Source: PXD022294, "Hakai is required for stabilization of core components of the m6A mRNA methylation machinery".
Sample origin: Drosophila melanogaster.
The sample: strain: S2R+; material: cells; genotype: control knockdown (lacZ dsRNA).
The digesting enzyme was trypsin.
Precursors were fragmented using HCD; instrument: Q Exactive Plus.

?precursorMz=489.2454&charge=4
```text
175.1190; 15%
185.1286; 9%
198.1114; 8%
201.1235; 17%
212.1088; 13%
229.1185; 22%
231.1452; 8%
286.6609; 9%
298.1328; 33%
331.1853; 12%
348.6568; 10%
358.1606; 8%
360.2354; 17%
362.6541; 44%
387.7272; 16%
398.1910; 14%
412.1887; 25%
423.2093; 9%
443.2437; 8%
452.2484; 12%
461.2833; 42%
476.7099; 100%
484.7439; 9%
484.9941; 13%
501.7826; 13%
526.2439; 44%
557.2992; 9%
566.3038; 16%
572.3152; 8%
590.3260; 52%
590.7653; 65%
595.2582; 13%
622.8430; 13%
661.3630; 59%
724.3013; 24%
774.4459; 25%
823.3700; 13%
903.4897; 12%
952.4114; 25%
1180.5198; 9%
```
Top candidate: REHGDEVEVELAETGKR (prob. 99%)
Mods: none
Molecular formula: C80H132N26O31
Intensity explained: 95%
Residues whose order the peaks leave open: R1-H3, G4-D5, G15-K16
Explained peaks:
ion	m/z
y(1) +R	175.12
y(3) +GK	360.24
y(4) +T	461.28
y(4)++	231.15
y(5) +E	590.33
y(6) +A	661.36
y(6)++	331.19
y(7) +L	774.45
y(7)++	387.73
y(8) +E	903.49
y(8)++	452.25
y(9)++ +V	501.78
y(10)++ +E	566.30
b(3) +REH	423.21
b(3)++	212.11
b(5) +GD	595.26
b(5)++	298.13
b(6) +E	724.30
b(6)++	362.65
b(7) +V	823.37
b(7)++	412.19
b(8) +E	952.41
b(8)++	476.71
b(9)++ +V	526.24
b(10) +E	1180.52
b(10)++	590.77
y(5)-H2O	572.32
y(5)-H2O++	286.66
y(8)-H2O++	443.24
y(10)-H2O++	557.30
parent-H2O++++	484.74
parent-NH3++++	484.99
int(LA)	185.13
int(EV-CO)	201.12
int(EV)	229.12
int(EVE)	358.16